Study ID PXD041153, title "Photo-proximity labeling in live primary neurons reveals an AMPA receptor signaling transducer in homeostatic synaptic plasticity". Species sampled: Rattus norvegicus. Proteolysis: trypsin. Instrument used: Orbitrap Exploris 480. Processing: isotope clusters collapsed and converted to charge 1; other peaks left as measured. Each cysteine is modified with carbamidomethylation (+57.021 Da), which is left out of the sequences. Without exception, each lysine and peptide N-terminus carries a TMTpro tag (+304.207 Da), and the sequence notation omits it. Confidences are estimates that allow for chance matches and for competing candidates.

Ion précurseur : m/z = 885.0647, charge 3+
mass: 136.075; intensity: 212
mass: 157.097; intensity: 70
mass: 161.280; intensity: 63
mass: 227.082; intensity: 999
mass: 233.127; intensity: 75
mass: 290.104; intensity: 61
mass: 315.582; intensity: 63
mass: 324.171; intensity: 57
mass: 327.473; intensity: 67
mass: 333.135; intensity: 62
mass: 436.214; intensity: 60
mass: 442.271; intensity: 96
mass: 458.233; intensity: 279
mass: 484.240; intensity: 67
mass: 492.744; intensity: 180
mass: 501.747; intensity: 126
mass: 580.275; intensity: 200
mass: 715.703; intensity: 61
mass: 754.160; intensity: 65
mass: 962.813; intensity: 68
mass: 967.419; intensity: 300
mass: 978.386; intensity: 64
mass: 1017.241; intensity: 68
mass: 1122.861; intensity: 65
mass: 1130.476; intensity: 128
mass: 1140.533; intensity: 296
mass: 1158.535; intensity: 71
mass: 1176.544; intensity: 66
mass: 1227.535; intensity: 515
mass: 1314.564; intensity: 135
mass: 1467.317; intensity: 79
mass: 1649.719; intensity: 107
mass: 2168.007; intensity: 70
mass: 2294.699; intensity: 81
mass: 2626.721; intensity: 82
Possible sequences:
1. HGSGSGQSSSYSPYGSGSGWSSSR [90%]
Modifications: only the fixed ones
Precursor error: -1.5 ppm
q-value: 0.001
Organism: Homo sapiens
Fragment annotation: y4 = 436.21, y10 = 967.42, y11 = 1130.48, y12 = 1227.54, y13 = 1314.56, b1 = 442.27, b7++ = 458.23, b8++ = 501.75, b10 = 1176.54, b8-H2O++ = 492.74, b10-H2O = 1158.54, imm(Y) = 136.08